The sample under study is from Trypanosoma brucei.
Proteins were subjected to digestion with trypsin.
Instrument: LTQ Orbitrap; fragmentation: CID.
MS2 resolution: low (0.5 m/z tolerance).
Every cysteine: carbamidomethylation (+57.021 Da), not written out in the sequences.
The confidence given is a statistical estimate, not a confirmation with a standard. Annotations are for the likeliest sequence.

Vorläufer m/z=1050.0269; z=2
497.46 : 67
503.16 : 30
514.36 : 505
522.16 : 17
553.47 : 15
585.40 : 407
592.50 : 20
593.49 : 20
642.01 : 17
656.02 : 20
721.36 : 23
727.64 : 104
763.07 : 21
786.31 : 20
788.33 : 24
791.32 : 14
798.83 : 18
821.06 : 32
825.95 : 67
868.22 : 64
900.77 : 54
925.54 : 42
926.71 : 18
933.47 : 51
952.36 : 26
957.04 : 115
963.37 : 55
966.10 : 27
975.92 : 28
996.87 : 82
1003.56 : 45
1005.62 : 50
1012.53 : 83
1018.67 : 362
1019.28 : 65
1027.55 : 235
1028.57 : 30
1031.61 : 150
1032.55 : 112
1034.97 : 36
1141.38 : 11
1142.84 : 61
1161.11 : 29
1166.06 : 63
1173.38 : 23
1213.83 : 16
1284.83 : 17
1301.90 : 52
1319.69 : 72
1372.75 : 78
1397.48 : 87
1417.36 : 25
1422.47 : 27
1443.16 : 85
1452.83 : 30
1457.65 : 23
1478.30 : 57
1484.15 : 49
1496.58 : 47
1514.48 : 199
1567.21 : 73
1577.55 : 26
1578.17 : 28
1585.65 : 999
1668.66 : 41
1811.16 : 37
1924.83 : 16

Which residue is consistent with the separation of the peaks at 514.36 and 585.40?
The residue matching the gap of 71.04 is alanine (A), residue mass 71.04.

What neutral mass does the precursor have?
Applying (m/z − 1.00728) × 2 yields 2098.039 Da.

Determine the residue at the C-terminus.
Arginine [R].

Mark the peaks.
514.36	y4
585.40	y5 +A
727.64	y7 +AA
1457.65	y14
1301.90	b13
1372.75	b14 +A
1514.48	b16 +AA
1585.65	b17 +A
1811.16	b19 +PQ
497.46	y4-NH3
1027.55	b11-NH3
1028.57	b11-NH3 13C

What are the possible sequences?
AVASLVTDEASEQAAAAPQNR
Confidence: firm

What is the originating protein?
Flagellar attachment zone protein 1 conserved domain-containing protein (Tb03.27F10.360, Q57WY4), residues 221 to 241.